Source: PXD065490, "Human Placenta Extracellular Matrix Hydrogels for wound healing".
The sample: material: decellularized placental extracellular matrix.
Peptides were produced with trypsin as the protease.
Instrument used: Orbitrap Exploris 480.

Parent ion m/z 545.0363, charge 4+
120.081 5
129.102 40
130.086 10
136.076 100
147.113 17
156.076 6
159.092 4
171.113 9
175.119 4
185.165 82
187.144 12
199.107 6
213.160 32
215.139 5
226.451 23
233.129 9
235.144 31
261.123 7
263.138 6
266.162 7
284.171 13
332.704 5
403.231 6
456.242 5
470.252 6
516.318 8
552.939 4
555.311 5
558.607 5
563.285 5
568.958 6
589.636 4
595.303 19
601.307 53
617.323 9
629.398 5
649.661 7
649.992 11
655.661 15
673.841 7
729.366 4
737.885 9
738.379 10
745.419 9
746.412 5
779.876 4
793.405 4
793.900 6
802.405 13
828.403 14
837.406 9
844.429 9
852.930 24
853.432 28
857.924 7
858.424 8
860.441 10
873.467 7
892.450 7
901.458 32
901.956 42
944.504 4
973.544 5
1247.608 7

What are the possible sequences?
IVYPTEKVNC[Carbamidomethyl]LDKFWHK (confidence 99%)

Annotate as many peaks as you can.
imm F at 120.081 | y1-H2O at 129.102 | y1-NH3 at 130.086 | imm Y at 136.076 | y1 at 147.113 | imm W at 159.092 | int PT-CO at 171.113 | a2 at 185.165 | int PT at 199.107 | b2 at 213.160 | int YP-CO at 233.129 | int VY-CO at 235.144 | int YP at 261.123 | int VY at 263.138 | y2-H2O at 266.162 | y2 at 284.171 | int PTEK at 456.242 | y3 at 470.252 | int PTEKV at 555.311 | y13^3+ at 568.958 | y14^3+ at 601.307 | y4 at 617.323 | y15^3+ at 655.661 | y10^2+ at 673.841 | y11-NH3^2+ at 729.366 | y11^2+ at 737.885 | y5 at 745.419 | y12-H2O^2+ at 793.405 | y12-NH3^2+ at 793.900 | y12^2+ at 802.405 | y13^2+ at 852.930 | y13^2+ iso1 at 853.432 | y6 at 860.441 | y14-H2O^2+ at 892.450 | y14^2+ at 901.458 | y14^2+ iso1 at 901.956 | y9 at 1247.608

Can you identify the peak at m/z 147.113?
At m/z 147.113: y1, corresponding to the last residue (K), charge 1+.

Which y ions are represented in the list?
y1, y2, y3, y4, y5, y6, y9, y10, y11, y12, y13, y14 and y15.

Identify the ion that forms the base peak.
m/z 136.076: imm Y, the immonium ion of tyrosine.

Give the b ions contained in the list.
b2.